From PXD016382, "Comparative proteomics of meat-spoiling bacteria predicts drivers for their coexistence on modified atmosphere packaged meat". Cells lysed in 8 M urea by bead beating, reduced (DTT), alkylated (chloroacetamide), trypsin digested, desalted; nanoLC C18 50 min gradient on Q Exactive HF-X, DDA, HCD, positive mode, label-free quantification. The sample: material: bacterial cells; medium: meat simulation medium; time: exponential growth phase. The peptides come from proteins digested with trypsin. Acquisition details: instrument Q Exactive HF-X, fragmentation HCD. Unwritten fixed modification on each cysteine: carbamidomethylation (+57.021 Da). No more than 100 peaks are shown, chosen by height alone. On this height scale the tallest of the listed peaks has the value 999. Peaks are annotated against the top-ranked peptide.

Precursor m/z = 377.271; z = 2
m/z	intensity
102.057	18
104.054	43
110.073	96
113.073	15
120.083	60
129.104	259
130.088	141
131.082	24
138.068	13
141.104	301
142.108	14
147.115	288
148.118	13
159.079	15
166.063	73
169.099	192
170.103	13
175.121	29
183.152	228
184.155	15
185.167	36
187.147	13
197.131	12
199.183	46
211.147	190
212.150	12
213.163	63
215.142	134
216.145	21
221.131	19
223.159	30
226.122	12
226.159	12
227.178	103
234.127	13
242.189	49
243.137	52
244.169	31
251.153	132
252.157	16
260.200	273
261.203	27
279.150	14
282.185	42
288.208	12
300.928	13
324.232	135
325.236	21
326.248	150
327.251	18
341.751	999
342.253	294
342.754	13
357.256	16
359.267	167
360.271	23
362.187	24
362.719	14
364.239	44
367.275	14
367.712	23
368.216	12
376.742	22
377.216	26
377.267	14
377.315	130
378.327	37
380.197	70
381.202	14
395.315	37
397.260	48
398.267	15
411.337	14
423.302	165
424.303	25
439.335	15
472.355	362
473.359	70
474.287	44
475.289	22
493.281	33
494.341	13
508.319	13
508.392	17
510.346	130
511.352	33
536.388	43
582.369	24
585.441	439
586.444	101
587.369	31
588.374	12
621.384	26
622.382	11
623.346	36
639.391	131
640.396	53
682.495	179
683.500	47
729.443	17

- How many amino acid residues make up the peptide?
  It contains 7 residues.

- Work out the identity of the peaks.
  - y1+ +K, 147.115
- y2+ +L, 260.200
- y3+ +V, 359.267
- y4+ +I, 472.355
- y5+ +L, 585.441
- y6+ +P, 682.495
- y6++, 341.751
- b2+ +AP, 169.099
- b3+ +L, 282.185
- b5+ +IV, 494.341
- y1-H2O+, 129.104
- y1-NH3+, 130.088
- y2-H2O+, 242.189
- a2+, 141.104
- prec++, 377.267
- internal PL-CO, 183.152
- internal IV-CO, 185.167
- internal LI-CO, 199.183
- internal PL, 211.147
- internal IV, 213.163
- internal LI, 227.178
- internal PLI, 324.232
- internal LIV, 326.248
- internal PLIV, 423.302
- internal LIVL, 439.335
- internal PLIVL, 536.388
- a2+ 13C, 142.108
- y1+ 13C, 148.118
- b2+ 13C, 170.103
- internal PL-CO 13C, 184.155
- internal PL 13C, 212.150
- y2+ 13C, 261.203
- internal PLI 13C, 325.236
- internal LIV 13C, 327.251
- y6++ 13C, 342.253
- y6++ 13C2, 342.754
- y3+ 13C, 360.271
- internal PLIV 13C, 424.303
- y4+ 13C, 473.359
- y5+ 13C, 586.444
- y6+ 13C, 683.500

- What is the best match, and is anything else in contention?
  {"APLIVLK": "99%"}

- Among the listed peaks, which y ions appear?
  y1, y2, y3, y4, y5 and y6.

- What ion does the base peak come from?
  m/z 341.751 is due to y6++, that is, the last 6 residues (PLIVLK), charge 2+.

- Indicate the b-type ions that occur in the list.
  b2, b3 and b5.